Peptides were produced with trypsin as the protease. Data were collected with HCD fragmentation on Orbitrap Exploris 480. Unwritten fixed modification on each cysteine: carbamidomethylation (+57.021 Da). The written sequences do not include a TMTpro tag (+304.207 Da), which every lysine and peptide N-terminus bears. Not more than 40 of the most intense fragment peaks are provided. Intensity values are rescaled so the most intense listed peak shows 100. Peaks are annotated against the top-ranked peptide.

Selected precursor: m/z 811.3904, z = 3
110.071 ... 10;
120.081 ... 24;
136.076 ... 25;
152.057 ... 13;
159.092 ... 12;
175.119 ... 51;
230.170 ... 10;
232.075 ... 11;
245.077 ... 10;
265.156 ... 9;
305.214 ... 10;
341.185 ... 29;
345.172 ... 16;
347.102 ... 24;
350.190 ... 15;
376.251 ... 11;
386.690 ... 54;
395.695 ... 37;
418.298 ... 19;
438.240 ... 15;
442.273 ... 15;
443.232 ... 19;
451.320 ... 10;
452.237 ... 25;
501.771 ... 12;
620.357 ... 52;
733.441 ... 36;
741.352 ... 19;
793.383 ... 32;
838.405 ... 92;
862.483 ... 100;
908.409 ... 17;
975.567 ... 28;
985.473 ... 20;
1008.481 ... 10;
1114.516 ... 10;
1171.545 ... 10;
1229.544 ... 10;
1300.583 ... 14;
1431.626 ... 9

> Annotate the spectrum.
y1 at 175.119; y7 at 793.383; y8 at 908.409; b1 at 442.273; b2^2+ at 265.156; b3^2+ at 345.172; b4^2+ at 395.695; b5^2+ at 452.237; b6^2+ at 501.771; b4-H2O^2+ at 386.690; b5-H2O^2+ at 443.232; immonium H at 110.071; immonium F at 120.081; immonium Y at 136.076; intact tag at 305.214

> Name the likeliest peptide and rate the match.
HSCTLVMEYVDGGELFDR (near certain, 99%)

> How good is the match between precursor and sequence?
The mass error is +0.9 ppm, as the calculated m/z is 811.3897.

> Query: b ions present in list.
b1, b2, b3, b4, b5 and b6.

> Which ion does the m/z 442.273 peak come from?
The m/z 442.273 peak is b1, meaning the first residue (H), charge 1+.